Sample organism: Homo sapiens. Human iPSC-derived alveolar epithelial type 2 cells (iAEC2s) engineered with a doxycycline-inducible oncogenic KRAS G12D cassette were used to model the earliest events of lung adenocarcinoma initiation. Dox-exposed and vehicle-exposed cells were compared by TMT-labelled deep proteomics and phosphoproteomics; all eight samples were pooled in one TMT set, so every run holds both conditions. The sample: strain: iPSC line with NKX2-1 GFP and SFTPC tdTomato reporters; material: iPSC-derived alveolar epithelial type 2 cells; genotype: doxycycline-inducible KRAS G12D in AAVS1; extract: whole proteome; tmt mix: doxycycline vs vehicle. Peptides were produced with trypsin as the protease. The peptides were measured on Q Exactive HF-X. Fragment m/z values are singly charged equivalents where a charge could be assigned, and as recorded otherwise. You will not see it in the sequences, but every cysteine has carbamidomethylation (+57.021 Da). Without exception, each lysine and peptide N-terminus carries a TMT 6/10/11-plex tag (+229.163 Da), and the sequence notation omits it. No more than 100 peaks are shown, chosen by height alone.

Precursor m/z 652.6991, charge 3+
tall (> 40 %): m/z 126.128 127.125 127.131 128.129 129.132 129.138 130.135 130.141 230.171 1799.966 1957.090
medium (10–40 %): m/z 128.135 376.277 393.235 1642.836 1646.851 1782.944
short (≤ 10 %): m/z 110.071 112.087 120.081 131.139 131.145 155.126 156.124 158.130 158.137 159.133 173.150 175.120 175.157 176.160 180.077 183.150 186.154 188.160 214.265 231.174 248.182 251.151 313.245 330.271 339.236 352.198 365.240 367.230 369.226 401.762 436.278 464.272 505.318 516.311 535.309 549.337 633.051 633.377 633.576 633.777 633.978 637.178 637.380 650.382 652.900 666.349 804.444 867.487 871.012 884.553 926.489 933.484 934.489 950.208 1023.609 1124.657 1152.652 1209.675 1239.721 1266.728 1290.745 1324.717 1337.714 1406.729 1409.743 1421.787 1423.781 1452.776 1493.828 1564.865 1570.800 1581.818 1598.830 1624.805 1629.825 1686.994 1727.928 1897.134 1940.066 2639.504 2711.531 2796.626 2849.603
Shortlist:
1. YAAMKEGNQEK (prob. 90%)
Theoretical neutral mass: 1955.0755 Da
Matched intensity: 61%
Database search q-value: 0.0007
From protein: Corrinoid adenosyltransferase MMAB (MMAB, Q96EY8)
Position in protein: 226-236
Organism: Homo sapiens
Measured neutral mass: 1955.075 Da
Fragment matches:
reporter ion 126.13
reporter ion 127.13
reporter ion 127.13
reporter ion 128.13
reporter ion 128.14
reporter ion 129.13
reporter ion 129.14
reporter ion 130.14
reporter ion 130.14
reporter ion 131.14
reporter ion 131.15
tag ion 230.17
tag ion 13C 231.17
a1 365.24
y1 376.28
b1 393.24
a2 436.28
b2 464.27
y2 505.32
b3 535.31
y3 633.38
b4 666.35
y5 804.44
y6 933.48
b5 1023.61
a6 1124.66
b6 1152.65
b7 1209.68
y7 1290.75
y8 1421.79